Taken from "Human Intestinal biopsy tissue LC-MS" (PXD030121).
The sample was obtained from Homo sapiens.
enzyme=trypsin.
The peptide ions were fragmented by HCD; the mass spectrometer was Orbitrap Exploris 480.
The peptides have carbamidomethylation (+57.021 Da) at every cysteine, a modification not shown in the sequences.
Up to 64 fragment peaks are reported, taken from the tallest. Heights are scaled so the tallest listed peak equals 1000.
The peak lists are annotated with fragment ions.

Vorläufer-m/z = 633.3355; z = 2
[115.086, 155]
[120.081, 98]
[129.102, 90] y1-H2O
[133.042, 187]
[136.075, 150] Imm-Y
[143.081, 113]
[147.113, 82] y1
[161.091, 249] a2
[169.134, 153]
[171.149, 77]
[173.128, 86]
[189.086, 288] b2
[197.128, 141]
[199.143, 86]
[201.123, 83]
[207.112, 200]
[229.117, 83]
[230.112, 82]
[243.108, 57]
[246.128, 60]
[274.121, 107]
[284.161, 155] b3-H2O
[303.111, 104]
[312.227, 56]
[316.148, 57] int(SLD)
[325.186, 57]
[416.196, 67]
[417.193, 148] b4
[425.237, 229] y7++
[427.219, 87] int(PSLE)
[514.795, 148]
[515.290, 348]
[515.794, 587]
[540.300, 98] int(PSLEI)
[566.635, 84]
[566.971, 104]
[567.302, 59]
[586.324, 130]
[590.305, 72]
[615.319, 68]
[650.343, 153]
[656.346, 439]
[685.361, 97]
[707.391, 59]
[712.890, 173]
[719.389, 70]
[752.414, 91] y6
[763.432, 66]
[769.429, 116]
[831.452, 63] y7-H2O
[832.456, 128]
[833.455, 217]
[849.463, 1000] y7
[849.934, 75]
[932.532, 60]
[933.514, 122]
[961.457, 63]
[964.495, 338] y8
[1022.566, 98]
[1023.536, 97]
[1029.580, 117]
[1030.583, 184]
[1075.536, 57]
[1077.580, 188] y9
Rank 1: TSLDPSLEIYK
How sure: confident
Modified residues: none | Chemical formula: C57H92N12O20 | Monoisotopic mass: 1264.6551 Da | Precursor mass error: +1.1 ppm | Cleavages seen: 5 of 10 | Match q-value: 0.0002 | Source protein: Coiled-coil domain-containing protein 134 (CCDC134, Q9H6E4) | Position in protein: 26-36 | Species: Homo sapiens | Neutral mass: 1264.656 Da